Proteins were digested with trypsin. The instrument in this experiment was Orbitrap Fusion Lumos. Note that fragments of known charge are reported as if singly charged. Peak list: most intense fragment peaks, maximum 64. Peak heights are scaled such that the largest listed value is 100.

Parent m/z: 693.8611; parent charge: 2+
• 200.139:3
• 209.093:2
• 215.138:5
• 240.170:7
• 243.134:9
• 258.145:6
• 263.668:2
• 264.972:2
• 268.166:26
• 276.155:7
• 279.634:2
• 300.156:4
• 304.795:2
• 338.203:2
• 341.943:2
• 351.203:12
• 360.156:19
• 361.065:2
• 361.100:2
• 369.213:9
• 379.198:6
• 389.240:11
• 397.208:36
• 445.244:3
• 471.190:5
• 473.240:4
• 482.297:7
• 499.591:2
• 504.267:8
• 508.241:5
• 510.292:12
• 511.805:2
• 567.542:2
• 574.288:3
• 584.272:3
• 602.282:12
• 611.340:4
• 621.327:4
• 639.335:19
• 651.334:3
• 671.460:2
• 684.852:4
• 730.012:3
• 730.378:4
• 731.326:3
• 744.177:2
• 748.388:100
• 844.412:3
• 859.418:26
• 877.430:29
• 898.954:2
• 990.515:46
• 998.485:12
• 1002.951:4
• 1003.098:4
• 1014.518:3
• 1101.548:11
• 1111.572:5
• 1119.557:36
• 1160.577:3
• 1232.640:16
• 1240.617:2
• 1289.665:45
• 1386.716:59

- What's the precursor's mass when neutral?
  1385.708 Da [(m/z − 1.00728) × 2].

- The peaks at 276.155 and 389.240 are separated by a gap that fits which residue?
  It works out to 113.085, which fits leucine or isoleucine (L/I) (residue mass 113.084).

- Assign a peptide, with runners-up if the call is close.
  * PGLELEPFDLEK (confidence 0.99)

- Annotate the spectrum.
    215.138 int LE-28
  240.170 a3
  243.134 int LE
  258.145 y2-18
  268.166 b3
  276.155 y2
  300.156 int GLE
  360.156 int PFD
  369.213 a4
  379.198 b4-18
  389.240 y3
  397.208 b4
  473.240 int PFDL
  482.297 a5
  504.267 y4
  510.292 b5
  602.282 int PFDLE
  611.340 a6
  621.327 b6-18
  639.335 b6
  651.334 y5
  684.852 precursor-18^2
  730.378 y6-18
  748.388 y6
  859.418 y7-18
  877.430 y7
  990.515 y8
  998.485 b9
  1101.548 y9-18
  1111.572 b10
  1119.557 y9
  1232.640 y10
  1240.617 b11
  1289.665 y11
  1386.716 precursor

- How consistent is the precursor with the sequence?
  The computed m/z is 693.8612; the error is therefore -0.1 ppm.

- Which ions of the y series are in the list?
  y2, y3, y4, y5, y6, y7, y8, y9, y10 and y11.

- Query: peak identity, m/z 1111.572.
  That peak, m/z 1111.572, is b10: the first 10 residues (PGLELEPFDL), charge 1+.

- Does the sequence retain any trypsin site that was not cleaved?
  The peptide contains none.